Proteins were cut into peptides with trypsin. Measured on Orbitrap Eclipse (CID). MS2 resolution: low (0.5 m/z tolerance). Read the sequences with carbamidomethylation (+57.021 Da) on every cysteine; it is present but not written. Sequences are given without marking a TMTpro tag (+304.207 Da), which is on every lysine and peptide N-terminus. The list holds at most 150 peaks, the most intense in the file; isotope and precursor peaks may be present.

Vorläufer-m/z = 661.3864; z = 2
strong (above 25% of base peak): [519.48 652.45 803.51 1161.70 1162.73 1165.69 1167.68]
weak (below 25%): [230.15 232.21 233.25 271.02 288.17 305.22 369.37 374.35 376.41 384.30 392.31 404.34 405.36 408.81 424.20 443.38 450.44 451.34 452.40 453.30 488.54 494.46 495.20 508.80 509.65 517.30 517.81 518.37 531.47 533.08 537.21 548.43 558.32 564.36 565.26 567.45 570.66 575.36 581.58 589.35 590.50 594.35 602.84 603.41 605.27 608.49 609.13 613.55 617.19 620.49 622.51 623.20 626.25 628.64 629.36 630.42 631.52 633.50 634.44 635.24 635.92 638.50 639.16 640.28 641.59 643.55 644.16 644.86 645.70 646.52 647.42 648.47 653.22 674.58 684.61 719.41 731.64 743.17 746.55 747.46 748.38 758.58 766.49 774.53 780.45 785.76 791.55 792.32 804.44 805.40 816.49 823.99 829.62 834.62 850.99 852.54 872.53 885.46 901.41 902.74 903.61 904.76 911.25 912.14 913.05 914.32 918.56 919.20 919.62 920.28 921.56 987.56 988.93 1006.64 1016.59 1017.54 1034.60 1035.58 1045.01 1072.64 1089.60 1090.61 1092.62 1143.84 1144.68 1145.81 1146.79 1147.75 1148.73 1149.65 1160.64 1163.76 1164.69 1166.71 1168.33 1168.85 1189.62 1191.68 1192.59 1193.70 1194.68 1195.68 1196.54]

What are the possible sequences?
VDEVSSLLR [99%]

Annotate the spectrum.
ion	m/z
a1+	376.41
b1+	404.34
b1+ isotope	405.36
b2+	519.48
y5+	575.36
a3+	620.49
b3-H2O+	630.42
b3-H2O+ isotope	631.52
b3+	648.47
parent-H2O++	652.45
y6+	674.58
b4+	747.46
b4+ isotope	748.38
y7+	803.51
y7+ isotope	804.44
b5+	834.62
b6-H2O+	903.61
b6-H2O+ isotope	904.76
y8+	918.56
b6+	921.56
b7-H2O+	1016.59
b7-H2O+ isotope	1017.54
b7+	1034.60
b7+ isotope	1035.58
b8+	1147.75
b8+ isotope	1148.73